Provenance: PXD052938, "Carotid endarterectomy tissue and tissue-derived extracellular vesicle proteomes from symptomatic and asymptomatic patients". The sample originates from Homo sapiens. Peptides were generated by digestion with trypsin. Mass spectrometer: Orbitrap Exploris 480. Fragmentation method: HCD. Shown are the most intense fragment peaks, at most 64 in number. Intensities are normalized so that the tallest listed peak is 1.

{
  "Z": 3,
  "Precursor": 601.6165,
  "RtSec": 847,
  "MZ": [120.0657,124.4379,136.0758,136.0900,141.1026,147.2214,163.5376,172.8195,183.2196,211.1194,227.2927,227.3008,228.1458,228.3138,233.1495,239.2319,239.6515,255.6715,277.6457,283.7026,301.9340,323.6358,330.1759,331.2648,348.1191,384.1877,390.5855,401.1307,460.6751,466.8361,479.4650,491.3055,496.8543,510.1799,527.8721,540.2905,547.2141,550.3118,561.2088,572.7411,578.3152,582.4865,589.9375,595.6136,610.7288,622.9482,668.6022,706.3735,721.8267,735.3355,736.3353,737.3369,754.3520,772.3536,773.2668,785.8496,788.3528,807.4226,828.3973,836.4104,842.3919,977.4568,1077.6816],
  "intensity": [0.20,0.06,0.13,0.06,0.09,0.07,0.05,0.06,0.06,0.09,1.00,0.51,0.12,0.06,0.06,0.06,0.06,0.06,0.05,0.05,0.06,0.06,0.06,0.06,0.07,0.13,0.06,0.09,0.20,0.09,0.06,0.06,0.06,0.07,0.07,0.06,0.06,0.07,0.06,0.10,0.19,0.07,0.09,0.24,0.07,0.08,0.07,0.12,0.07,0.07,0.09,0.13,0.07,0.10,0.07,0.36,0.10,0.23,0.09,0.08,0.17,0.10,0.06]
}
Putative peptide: ARPPQEDM(ox)TDREQLT
Est. probability: 65%
Other contenders: something unlisted - 35%
Observed mass: 1801.828 Da
Assigned peaks:
y1	120.0657
b2-NH3	211.1194
b2	228.1458
y2	233.1495
b5	550.3118
parent-H2O^3	595.6136
b12^2	721.8267
b13^2	785.8496
y13^2	788.3528
b14^2	842.3919